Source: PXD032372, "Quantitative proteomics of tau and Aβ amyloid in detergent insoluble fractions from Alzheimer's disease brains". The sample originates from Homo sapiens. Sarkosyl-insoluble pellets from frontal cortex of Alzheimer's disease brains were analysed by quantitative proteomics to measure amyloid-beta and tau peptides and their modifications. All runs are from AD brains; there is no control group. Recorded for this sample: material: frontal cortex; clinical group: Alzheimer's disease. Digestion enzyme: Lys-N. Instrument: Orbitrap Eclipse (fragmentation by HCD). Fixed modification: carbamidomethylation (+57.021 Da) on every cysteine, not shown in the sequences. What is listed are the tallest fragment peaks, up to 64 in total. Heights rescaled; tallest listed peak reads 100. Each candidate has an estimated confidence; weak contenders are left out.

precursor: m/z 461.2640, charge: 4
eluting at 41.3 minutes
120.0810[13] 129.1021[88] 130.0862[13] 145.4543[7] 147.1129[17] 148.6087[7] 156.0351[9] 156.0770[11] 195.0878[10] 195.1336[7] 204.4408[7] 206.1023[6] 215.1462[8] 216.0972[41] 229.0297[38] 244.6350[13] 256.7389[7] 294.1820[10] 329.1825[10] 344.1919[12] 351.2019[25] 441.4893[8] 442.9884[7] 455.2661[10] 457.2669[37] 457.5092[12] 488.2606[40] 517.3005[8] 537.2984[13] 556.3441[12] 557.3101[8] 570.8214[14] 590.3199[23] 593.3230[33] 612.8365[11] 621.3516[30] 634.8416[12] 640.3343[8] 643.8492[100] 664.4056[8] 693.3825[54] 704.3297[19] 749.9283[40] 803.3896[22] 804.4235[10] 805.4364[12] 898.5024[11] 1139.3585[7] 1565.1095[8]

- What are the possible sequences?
  KSQIVTNVRNTIHGFK [secure, 99%]

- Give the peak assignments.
  m/z 147.1129: y1
m/z 294.1820: y2
m/z 351.2019: y3
m/z 488.2606: y4
m/z 244.6350: y4 2+
m/z 593.3230: y10 2+
m/z 643.8492: y11 2+
m/z 693.3825: y12 2+
m/z 749.9283: y13 2+
m/z 344.1919: b3
m/z 556.3441: b5
m/z 570.8214: b10 2+
m/z 621.3516: b11 2+
m/z 129.1021: y1-H2O
m/z 130.0862: y1-NH3
m/z 634.8416: y11-H2O 2+
m/z 805.4364: y14-NH3 2+
m/z 612.8365: b11-NH3 2+
m/z 195.0878: int HG
m/z 216.0972: int SQ
m/z 329.1825: int SQI
m/z 120.0810: F immonium

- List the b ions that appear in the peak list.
  b3, b5, b10 and b11.

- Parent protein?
  Heat shock 70 kDa protein 4L (HSPA4L, O95757), residues 53 to 68.